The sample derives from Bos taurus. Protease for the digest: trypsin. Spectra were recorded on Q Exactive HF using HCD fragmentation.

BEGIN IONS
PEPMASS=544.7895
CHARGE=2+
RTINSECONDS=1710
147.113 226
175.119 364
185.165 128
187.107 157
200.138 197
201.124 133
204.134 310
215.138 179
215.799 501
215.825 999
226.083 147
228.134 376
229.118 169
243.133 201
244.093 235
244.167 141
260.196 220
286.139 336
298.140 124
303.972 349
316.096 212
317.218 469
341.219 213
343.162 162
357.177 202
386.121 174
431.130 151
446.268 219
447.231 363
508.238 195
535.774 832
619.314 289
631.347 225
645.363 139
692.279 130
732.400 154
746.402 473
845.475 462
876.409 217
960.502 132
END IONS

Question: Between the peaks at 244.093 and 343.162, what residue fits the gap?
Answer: With a residue mass of 99.068, valine (V) matches the gap of 99.069.

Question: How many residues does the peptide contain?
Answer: 11 amino acid residues.

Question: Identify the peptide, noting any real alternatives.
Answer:
- QDVTVVGSAGR (99%)

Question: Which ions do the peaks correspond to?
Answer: 535.774 (parent-H2O²⁺); 746.402 (y8); 845.475 (y9); 175.119 (y1); 447.231 (y5); 244.093 (b2); 343.162 (b3); 226.083 (b2-H2O); 645.363 (y7); 960.502 (y10)

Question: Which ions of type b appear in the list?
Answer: b2 and b3.

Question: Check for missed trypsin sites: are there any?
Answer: No, none.

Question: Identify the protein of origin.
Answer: Gfo/Idh/MocA-like oxidoreductase domain containing 1 (GFOD1, A0ABI0NZ31), residues 247 to 257.

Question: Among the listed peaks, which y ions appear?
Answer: y1, y5, y7, y8, y9 and y10.